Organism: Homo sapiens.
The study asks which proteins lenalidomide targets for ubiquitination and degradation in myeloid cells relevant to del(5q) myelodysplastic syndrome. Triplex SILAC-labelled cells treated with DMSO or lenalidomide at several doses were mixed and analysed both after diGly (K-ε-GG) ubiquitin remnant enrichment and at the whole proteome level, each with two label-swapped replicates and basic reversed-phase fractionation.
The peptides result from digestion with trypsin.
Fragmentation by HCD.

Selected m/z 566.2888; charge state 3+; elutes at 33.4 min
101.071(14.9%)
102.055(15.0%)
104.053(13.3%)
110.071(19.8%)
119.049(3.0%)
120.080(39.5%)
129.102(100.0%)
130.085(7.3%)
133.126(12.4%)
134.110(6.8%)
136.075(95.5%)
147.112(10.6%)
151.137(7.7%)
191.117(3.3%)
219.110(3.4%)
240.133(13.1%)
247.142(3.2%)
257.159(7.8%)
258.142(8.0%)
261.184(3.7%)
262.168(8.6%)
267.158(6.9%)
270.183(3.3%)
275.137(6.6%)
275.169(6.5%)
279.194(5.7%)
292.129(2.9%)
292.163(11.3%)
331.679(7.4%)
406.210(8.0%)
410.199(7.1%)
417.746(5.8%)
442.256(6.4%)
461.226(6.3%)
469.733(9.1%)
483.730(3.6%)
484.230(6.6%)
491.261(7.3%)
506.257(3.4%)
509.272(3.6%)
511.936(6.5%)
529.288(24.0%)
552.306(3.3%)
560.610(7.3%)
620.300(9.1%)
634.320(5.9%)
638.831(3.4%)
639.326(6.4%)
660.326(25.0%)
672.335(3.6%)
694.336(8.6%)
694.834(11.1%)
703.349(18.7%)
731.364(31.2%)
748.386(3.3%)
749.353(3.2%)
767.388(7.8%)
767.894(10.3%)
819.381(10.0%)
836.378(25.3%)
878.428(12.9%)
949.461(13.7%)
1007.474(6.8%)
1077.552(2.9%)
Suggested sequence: YKEAQKISDDLMQK (secure, 99%)
Mass error: -3.3 ppm
Share of listed intensity explained: 61%
Bonds covered: 11 of 13
Protein: 26S proteasome non-ATPase regulatory subunit 3 (PSMD3, O43242)
Location: 181-194
Taxon: Homo sapiens
Stretches of unproven order: A4-Q5, D10-L11
Peak annotations:
mz,ion
147.112,y1
275.169,y2
406.210,y3
634.320,y5
749.353,y6
836.378,y7
949.461,y8
1077.552,y9
638.831,y11²⁺
703.349,y12²⁺
767.388,y13²⁺
511.936,y13³⁺
292.163,b2
620.300,b5
748.386,b6
129.102,y1-H2O
130.085,y1-NH3
257.159,y2-H2O
258.142,y2-NH3
694.336,y12-H2O²⁺
694.834,y12-NH3²⁺
275.137,b2-NH3
731.364,b6-NH3
560.610,parent-NH3³⁺
101.071,Q immonium
102.055,E immonium
104.053,M immonium
136.075,Y immonium
767.894,y13²⁺ M+1